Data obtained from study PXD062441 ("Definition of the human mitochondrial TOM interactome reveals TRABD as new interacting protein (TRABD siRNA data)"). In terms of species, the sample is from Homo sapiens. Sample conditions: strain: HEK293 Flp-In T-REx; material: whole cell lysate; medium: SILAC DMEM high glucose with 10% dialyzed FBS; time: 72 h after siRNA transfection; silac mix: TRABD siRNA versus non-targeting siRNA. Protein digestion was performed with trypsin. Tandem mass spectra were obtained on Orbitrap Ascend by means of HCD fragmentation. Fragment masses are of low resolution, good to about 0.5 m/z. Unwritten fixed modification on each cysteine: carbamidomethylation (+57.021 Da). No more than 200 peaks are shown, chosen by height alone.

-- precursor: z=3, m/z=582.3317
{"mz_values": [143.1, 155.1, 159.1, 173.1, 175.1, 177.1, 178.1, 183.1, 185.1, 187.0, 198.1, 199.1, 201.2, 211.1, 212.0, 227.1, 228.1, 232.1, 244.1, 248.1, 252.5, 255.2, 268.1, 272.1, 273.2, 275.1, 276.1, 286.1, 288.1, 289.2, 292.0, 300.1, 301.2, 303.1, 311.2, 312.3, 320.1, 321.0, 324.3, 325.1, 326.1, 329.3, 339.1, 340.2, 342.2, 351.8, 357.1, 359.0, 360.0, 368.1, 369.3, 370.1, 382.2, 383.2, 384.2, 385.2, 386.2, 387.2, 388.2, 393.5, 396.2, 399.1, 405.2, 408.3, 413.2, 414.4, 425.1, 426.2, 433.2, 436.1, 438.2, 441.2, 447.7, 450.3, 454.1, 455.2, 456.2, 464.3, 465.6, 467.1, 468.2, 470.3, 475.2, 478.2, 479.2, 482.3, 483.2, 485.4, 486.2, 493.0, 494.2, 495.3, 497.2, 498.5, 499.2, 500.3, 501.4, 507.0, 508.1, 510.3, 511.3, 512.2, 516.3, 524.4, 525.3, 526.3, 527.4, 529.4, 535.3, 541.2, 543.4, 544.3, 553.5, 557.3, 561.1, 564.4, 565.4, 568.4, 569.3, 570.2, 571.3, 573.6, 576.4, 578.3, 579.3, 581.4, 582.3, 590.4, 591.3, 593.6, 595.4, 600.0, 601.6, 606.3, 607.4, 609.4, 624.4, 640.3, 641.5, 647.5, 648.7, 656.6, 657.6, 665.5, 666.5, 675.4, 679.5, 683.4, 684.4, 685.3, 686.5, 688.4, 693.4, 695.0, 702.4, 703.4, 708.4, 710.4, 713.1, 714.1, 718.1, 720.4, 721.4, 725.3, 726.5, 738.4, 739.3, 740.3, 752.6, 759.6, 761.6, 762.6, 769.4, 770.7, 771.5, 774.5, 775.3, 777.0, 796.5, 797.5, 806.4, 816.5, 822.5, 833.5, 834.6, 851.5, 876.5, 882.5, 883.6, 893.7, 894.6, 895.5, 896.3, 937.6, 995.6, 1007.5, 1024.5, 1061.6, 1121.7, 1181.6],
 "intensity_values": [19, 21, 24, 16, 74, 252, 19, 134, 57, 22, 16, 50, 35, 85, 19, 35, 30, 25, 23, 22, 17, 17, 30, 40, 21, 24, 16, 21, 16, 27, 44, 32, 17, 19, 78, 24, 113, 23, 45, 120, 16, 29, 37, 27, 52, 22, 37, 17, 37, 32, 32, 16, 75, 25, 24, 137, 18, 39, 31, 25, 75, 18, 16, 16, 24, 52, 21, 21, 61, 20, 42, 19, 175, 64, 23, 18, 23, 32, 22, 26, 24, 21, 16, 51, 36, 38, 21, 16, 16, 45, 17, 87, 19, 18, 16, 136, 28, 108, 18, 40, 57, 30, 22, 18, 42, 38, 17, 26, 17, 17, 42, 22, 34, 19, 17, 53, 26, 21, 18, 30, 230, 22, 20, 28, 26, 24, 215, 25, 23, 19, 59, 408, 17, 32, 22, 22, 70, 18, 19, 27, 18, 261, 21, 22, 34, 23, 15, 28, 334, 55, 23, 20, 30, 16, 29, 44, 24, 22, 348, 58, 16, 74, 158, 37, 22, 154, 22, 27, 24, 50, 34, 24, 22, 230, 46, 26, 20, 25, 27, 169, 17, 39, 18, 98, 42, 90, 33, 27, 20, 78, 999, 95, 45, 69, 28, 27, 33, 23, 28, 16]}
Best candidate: EGGLGPLNIPLLADVTR(+10)
Estimated probability: 0.99
Not ruled out: none in contention
Elemental formula: C71[13C]6H131N17[15N]4O24
Precursor error: -1.5 ppm
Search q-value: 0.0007
Protein match: Peroxiredoxin-2 (PRDX2, P32119)
Residues: 93-109
Taxon: Homo sapiens
Measured neutral mass: 1743.973 Da
Stretches of unproven order: E1-G2, L4-P6, V15-T16
Assignments:
y1: 185.1
b2: 187.0
b3: 244.1
y3: 385.2
y3 isotope: 386.2
y8++: 447.7
y9-H2O++: 495.3
y4: 500.3
y4 isotope: 501.4
b6: 511.3
y5: 571.3
b7: 624.4
y6: 684.4
y6 isotope: 685.3
b15-H2O++ or b8-NH3: 721.4
b8: 738.4
b8 isotope: 739.3
y7: 797.5
b9-H2O: 833.5
b9-H2O isotope: 834.6
b9: 851.5
y8: 894.6
y8 isotope: 895.5
b11: 1061.6
y10: 1121.7